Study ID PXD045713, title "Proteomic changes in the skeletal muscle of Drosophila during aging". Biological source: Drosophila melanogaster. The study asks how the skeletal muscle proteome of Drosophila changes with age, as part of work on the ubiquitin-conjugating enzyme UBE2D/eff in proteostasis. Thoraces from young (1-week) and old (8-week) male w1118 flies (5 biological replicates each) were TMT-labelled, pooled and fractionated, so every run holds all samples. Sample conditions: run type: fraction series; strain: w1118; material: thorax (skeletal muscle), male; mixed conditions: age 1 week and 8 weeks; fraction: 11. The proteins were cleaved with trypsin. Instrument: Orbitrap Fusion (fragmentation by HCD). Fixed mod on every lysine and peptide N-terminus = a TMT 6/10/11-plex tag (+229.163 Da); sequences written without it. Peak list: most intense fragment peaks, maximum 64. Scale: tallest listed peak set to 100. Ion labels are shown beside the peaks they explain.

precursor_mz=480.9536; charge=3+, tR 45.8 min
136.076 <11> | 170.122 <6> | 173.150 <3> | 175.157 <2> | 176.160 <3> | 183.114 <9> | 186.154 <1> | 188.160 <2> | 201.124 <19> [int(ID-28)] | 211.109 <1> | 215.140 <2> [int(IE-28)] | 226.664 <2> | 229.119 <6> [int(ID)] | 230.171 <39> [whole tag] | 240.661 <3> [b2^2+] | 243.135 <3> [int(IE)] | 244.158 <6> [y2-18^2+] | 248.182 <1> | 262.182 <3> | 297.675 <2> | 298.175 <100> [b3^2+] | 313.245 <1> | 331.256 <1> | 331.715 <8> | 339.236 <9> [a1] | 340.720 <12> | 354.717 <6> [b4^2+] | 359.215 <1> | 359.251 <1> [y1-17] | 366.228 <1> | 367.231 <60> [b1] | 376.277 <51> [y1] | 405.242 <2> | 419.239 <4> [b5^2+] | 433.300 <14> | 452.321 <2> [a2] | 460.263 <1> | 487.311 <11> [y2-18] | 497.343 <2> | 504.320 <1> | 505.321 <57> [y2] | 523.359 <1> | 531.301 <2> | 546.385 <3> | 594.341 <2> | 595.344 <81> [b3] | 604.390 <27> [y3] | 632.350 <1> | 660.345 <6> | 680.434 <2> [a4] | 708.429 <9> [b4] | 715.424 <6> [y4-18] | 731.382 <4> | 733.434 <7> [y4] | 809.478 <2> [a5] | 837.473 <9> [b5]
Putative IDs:
  HIDIEVEK 0.99
Calculated mass: 1439.8390 Da; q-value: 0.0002; Protein: Spaetzle-processing enzyme (SPE, Q9VCJ8); Position in protein: 225-232; Precursor neutral mass: 1439.839 Da; Residues whose order the peaks leave open: none